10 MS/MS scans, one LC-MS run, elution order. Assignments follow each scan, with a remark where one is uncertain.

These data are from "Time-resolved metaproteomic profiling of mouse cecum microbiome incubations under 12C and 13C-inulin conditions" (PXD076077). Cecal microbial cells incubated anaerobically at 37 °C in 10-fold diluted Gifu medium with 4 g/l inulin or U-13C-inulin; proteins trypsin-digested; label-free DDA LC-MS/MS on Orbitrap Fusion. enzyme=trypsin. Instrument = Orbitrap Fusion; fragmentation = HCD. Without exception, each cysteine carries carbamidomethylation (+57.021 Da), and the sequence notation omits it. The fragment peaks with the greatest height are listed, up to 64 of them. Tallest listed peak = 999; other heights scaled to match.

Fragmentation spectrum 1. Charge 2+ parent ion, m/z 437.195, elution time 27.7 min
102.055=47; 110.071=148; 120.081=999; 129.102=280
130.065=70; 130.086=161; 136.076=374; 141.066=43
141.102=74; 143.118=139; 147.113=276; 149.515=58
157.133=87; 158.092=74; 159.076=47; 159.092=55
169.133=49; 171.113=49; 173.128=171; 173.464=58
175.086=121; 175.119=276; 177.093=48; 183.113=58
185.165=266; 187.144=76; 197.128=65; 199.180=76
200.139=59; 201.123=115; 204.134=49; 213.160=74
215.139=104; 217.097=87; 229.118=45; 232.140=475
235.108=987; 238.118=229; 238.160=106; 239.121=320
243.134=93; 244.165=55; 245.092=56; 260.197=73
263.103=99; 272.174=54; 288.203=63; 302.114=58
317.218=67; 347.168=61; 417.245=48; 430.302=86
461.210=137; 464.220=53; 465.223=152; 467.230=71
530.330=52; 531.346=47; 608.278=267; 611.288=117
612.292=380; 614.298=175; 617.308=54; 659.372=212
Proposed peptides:
  DFFNDGR as its M+3 isotope [0.99]
Matched intensity: 36%
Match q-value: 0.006
Residues the ladder does not order: D1-F2
Assigned peaks: imm F at 120.08, y1-NH3 at 158.09, y1 at 175.12, y2 at 232.14, a2 at 235.11, b2-H2O at 245.09, b2 at 263.10, y3 at 347.17, y4 at 461.21, y5 at 608.28

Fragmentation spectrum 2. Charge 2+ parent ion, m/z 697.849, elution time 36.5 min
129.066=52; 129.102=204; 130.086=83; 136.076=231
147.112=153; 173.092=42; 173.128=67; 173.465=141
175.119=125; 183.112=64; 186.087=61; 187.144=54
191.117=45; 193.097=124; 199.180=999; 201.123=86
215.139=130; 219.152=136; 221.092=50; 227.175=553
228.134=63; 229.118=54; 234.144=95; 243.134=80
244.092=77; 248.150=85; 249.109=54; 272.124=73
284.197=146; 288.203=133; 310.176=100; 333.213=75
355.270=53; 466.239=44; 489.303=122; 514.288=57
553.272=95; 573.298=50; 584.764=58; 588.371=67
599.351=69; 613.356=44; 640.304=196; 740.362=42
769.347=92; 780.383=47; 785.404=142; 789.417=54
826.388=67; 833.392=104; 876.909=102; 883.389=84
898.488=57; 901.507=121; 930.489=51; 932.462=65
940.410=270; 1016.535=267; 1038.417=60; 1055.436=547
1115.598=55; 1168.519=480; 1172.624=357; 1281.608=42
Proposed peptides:
  DQEKINLSM[Oxidation]TAK as its M+1 isotope [0.40]
  LLGECSSSIDSVK [0.10]
  DQEKIN[Deamidated]LSM[Oxidation]TAK [0.05]
Assigned peaks (top candidate): y1-H2O at 129.10, y1-NH3 at 130.09, y1 at 147.11, y2-NH3 at 201.12, b2 at 244.09, y4 at 466.24, y5 at 553.27, y7 at 780.38

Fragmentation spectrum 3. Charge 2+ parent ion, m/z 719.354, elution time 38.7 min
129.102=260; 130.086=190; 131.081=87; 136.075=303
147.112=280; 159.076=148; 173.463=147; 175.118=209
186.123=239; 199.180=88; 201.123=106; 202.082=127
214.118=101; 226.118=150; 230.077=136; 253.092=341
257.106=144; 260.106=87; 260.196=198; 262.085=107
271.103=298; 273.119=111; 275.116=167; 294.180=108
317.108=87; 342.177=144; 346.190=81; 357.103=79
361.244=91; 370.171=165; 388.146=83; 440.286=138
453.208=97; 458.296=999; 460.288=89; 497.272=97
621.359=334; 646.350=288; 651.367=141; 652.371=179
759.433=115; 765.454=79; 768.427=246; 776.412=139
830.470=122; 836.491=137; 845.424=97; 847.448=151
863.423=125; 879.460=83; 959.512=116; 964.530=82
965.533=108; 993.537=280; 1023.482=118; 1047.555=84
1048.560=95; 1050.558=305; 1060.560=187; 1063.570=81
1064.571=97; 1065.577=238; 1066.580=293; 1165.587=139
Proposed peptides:
  N[Deamidated]VM[Oxidation]DLAGVADVTSK as its M+1 isotope [0.50]
  NVM[Oxidation]DLAGVADVTSK as its M+2 isotope [0.10]
Assigned peaks (top candidate): y1-H2O at 129.10, y1-NH3 at 130.09, y1 at 147.11, y8 at 776.41, y9 at 847.45

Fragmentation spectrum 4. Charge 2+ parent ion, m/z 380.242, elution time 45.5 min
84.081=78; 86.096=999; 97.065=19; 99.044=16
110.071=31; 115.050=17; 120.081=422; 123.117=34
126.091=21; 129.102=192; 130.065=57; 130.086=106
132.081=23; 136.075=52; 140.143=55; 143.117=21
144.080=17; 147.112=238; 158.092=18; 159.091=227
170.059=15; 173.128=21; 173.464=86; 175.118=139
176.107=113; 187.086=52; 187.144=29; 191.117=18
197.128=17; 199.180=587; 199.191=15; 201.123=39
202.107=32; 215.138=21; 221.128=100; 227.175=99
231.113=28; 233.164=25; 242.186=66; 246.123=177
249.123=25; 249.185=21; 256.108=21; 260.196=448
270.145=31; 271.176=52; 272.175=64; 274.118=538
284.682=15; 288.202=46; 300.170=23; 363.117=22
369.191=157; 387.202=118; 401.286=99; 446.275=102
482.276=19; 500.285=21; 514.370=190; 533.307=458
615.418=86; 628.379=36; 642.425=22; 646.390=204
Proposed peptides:
  LISGTLR [0.25]
  NAVIALR as its M+3 isotope [0.10]
Assigned peaks (top candidate): imm L/I at 86.10, y1-NH3 at 158.09, y1 at 175.12, a2 at 199.18, b2 at 227.18, y2-NH3 at 271.18, y2 at 288.20, y4 at 446.28, y5 at 533.31, y6-H2O at 628.38, y6 at 646.39

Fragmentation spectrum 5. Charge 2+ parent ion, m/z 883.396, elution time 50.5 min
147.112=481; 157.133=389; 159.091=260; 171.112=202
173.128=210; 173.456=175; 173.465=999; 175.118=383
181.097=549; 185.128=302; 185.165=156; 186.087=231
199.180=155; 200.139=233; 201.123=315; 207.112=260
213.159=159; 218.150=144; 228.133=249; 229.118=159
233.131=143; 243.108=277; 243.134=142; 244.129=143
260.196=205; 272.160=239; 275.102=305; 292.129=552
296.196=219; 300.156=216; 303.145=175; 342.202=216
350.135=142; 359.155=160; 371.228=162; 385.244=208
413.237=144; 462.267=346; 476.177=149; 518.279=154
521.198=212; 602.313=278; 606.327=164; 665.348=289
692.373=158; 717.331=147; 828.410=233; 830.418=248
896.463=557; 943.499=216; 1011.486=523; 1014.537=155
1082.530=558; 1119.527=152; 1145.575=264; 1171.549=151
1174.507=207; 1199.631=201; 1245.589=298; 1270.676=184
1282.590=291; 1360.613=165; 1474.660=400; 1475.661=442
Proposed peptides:
  GQGM[Oxidation]TTDDIYFEELK as its M+3 isotope [0.80]
Assigned peaks: y1 at 147.11, b2 at 186.09, b3 at 243.11, y2 at 260.20, y3-H2O at 371.23, y4 at 518.28, y5 at 665.35, y6 at 828.41, y9 at 1171.55

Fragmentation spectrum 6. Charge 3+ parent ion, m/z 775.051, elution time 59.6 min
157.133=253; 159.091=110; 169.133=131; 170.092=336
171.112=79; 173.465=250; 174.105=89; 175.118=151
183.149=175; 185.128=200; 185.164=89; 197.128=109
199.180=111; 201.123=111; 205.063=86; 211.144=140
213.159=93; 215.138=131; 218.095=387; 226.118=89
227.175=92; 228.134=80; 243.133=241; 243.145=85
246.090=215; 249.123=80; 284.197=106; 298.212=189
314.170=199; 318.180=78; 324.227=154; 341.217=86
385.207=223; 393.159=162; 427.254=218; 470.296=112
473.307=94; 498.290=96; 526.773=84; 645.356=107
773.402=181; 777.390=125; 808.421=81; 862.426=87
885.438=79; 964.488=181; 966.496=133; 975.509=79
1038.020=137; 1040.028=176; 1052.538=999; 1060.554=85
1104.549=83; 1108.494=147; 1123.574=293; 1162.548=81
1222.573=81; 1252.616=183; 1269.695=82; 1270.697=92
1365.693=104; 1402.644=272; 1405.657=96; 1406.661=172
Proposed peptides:
  NMFGLLNKPGYEDLHDDLTK as its M+3 isotope [0.60]
Assigned peaks: a2 at 218.10, b2 at 246.09, b3 at 393.16, y17²⁺ at 964.49, y18²⁺ at 1038.02, y12 at 1402.64

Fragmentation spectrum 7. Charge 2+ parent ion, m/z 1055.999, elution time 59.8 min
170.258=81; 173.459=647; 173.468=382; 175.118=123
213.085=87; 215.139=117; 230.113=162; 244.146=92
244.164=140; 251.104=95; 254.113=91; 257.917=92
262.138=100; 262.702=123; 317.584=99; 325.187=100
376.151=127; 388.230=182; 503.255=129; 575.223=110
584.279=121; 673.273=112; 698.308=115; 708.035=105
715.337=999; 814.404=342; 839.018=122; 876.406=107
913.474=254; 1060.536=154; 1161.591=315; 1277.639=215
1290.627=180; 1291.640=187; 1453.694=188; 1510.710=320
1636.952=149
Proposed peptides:
  GLATEEGYE[Methyl]SFVVPDDVGGR [0.35]
Assigned peaks: y1 at 175.12, internal PD at 213.09, b4-H2O at 325.19, y4 at 388.23, y5 at 503.26, y7-NH3 at 698.31, y7 at 715.34, y8 at 814.40, y9 at 913.47, y10 at 1060.54, y12 at 1290.63, y12+i at 1291.64, y13 at 1453.69, y14 at 1510.71

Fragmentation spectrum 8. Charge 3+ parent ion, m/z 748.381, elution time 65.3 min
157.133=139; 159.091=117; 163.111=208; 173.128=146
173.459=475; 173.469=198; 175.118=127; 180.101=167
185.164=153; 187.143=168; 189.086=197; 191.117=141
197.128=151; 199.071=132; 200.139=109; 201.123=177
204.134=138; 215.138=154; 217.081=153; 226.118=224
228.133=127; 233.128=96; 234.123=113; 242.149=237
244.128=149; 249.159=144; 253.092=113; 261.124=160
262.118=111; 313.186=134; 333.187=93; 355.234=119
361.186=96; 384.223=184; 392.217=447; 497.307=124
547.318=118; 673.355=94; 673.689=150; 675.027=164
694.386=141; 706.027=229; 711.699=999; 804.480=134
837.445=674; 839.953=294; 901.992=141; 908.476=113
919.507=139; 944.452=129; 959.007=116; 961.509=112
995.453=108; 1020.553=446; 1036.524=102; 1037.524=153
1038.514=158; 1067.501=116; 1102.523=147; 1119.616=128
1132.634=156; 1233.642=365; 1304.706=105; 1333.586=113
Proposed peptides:
  EVDFPFLM[Oxidation]PIEDVFTITGR as its M+1 isotope [0.70]
Assigned peaks: y1 at 175.12, a2 at 201.12, y3 at 333.19, y5 at 547.32, y6 at 694.39, y8 at 908.48, b8 at 995.45, y9 at 1037.52

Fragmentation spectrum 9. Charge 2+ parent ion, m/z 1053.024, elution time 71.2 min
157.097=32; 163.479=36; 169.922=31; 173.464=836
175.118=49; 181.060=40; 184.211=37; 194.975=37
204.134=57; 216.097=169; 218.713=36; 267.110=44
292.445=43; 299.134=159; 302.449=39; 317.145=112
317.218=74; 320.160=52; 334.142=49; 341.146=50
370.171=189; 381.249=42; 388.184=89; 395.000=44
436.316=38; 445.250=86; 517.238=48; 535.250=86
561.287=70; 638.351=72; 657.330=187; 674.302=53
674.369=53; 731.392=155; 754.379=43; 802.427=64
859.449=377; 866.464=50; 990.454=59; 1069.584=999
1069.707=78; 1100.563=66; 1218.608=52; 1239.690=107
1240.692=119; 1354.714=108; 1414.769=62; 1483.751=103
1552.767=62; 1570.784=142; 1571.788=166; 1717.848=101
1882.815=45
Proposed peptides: no peptide assigned

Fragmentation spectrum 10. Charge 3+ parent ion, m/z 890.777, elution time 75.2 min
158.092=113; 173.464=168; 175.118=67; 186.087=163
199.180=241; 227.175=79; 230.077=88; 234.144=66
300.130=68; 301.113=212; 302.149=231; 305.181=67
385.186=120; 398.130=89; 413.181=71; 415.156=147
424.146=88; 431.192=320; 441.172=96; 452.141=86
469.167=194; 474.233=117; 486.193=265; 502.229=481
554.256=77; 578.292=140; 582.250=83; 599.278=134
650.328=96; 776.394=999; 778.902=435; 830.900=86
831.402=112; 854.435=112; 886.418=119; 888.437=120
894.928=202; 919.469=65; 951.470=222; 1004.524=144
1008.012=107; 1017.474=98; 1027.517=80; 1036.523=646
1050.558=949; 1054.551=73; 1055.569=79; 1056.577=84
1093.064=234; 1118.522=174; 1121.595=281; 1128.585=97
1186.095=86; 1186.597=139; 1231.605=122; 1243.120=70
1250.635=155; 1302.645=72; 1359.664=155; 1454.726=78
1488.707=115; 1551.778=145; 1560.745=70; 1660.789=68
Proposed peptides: unidentified